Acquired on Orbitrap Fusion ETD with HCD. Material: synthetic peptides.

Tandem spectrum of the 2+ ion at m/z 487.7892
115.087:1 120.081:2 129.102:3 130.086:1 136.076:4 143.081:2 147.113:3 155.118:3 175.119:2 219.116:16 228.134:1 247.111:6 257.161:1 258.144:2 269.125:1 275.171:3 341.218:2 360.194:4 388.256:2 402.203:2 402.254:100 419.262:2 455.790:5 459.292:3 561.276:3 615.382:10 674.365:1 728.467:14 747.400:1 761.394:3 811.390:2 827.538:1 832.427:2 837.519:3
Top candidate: M[Oxidation]VLGVAIQK (secure)
Calculated mass: 973.5630 Da
Mass error: +0.8 ppm
Intensity explained: 37%
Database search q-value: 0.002
Observed mass: 973.564 Da
Specificity: one end was not made by the enzyme
Order not shown by the fragments: G4-V5
Ion assignments: 129.102 is y1-18 | 130.086 is y1-17 | 147.113 is y1 | 219.116 is a2 | 228.134 is int. GVA | 247.111 is b2 | 257.161 is y2-18 | 258.144 is y2-17 | 275.171 is y2 | 341.218 is int. LGVA | 360.194 is b3 | 388.256 is y3 | 455.790 is prec-64(2+) | 459.292 is y4 | 615.382 is y6 | 728.467 is y7 | 827.538 is y8